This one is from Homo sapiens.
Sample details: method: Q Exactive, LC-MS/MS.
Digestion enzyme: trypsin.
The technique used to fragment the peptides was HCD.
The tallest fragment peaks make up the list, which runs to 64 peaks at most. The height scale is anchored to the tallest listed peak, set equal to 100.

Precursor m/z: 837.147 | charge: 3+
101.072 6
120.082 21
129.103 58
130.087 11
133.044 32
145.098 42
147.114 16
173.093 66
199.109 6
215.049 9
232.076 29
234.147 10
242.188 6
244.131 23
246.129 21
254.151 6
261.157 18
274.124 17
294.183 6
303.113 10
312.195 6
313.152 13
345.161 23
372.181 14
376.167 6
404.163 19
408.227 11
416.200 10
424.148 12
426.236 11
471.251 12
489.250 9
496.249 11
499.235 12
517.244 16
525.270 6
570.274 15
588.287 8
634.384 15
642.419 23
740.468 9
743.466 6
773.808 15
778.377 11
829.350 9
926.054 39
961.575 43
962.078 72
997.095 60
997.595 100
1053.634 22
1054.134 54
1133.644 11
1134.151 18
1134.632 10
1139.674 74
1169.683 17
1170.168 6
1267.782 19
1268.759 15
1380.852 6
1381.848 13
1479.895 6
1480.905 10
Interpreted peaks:
* 147.114 = y1
* 642.419 = y6
* 743.466 = y7
* 1139.674 = y11
* 1267.782 = y12
* 634.384 = y12++
* 1380.852 = y13
* 740.468 = y14++
* 926.054 = y18++
* 961.575 = y19++
* 997.095 = y20++
* 1053.634 = y21++
* 1133.644 = y22++
* 173.093 = b2
* 244.131 = b3
* 404.163 = b4
* 517.244 = b5
* 588.287 = b6
* 129.103 = y1-H2O
* 130.087 = y1-NH3
* 242.188 = y2-H2O
* 499.235 = b5-H2O
* 570.274 = b6-H2O
* 145.098 = a2
* 376.167 = a4
* 489.250 = a5
* 199.109 = internal-TP
* 232.076 = internal-AC(+57.02)
* 246.129 = internal-C(+57.02)L-CO
* 274.124 = internal-C(+57.02)L
* 294.183 = internal-TPL-H2O
* 303.113 = internal-AAC(+57.02)
* 312.195 = internal-TPL
* 345.161 = internal-AC(+57.02)L
* 416.200 = internal-AAC(+57.02)L
* 426.236 = internal-KPAQ(+0.98)
* 133.044 = imm(C(cam))
* 962.078 = y19++ M+1
* 997.595 = y20++ M+1
* 1054.134 = y21++ M+1
* 1134.151 = y22++ M+1
Possible peptides:
#1 TAAC(+57.02)LAAGNTVVIKPAQ(+0.98)VTPLTALK [very strong, 99%]
Modifications: carbamidomethylation on C4 and deamidation on Q17 | Formula: C111H193N29O34S | Calculated mass: 2508.3985 Da | Matched intensity: 80% | Backbone bonds with an ion: 13 of 24 | Protein match: Cytosolic 10-formyltetrahydrofolate dehydrogenase (ALDH1L1, O75891) | Protein positions: 584-608 | Neutral mass: 2508.419 Da